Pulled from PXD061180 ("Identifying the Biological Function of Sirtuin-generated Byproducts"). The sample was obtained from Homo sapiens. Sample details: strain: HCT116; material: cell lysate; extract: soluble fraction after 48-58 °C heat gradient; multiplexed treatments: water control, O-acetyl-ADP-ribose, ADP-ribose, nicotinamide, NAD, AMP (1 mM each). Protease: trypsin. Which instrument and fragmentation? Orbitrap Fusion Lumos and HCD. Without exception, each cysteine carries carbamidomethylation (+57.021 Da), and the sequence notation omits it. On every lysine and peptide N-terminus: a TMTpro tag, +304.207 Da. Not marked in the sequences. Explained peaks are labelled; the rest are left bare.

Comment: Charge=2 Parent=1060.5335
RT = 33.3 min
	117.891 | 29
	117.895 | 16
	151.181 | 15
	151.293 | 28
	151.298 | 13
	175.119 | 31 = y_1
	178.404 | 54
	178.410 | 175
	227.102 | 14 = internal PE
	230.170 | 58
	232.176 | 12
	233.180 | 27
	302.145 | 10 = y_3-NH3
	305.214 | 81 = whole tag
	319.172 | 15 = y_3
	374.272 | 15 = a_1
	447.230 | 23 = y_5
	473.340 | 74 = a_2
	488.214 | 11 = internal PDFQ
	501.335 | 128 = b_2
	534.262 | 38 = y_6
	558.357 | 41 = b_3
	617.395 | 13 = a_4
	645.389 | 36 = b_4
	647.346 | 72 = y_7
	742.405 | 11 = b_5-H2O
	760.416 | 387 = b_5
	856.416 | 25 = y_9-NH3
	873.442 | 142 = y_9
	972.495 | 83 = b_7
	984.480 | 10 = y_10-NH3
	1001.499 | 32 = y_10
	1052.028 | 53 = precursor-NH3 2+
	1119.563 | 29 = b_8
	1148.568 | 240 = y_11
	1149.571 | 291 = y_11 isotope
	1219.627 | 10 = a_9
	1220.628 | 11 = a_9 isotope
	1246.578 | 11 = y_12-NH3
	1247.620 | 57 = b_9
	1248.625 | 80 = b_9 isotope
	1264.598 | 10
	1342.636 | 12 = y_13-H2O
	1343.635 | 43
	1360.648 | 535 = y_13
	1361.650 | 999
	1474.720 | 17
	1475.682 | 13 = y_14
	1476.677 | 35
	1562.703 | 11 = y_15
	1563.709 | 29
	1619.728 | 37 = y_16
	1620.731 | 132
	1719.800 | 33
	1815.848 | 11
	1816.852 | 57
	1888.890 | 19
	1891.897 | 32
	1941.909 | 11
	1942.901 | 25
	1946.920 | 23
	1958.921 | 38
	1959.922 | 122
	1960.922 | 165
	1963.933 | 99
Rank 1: PVGSDPDFQPELSGAGSR, 99%
Chemical formula: C85[13C]7H143N23[15N]2O32 | Precursor mass error: +0.8 ppm | Cleavages seen: 12 of 17 | Taxon: Homo sapiens | Order not shown by the fragments: P1-V2, P6-D7, P10-E11, G14-A15, G16-S17